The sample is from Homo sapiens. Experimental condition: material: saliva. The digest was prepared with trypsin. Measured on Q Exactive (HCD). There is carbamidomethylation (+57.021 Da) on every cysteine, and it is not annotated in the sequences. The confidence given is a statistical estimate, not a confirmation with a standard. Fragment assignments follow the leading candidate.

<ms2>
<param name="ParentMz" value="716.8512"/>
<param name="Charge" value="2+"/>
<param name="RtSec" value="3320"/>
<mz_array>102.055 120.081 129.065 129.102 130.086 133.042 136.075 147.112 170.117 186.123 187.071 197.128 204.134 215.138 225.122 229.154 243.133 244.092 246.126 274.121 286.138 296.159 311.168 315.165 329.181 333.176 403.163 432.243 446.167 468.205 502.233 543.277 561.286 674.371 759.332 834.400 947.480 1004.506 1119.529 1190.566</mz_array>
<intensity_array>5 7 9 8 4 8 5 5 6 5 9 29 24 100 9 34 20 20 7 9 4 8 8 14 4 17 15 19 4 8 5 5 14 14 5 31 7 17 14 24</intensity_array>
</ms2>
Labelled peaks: 147.11 is y(1) +K | 204.13 is y(2) +G | 333.18 is y(3) +E | 432.24 is y(4) +V | 561.29 is y(5) +E | 674.37 is y(6) +L | 834.40 is y(7) +C | 947.48 is y(8) +L | 1004.51 is y(9) +G | 1119.53 is y(10) +D | 1190.57 is y(11) +A | 243.13 is b(2) +EI | 759.33 is b(7) | 129.10 is y(1)-18 | 130.09 is y(1)-17 | 186.12 is y(2)-18 | 315.17 is y(3)-18 | 543.28 is y(5)-18 | 225.12 is b(2)-18 | 296.16 is b(3)-18 | 468.21 is b(5)-18 | 102.06 is a(1) | 215.14 is a(2) | 187.07 is internal AD | 244.09 is internal ADG | 246.13 is internal LC-28 | 274.12 is internal LC | 286.14 is internal DGL | 403.16 is internal CLE | 446.17 is internal DGLC | 502.23 is internal CLEV | 133.04 is imm. C(cam)
First choice: EIADGLCLEVEGK
ID confidence: 0.99
Also possible: none
Formula: C60H101N15O23S; Precursor error: -2.6 ppm; Share of listed intensity explained: 82%; Bond coverage: 11 of 12; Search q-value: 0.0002; From protein: Translationally-controlled tumor protein (TPT1, P13693); Residues the ladder does not order: E1-I2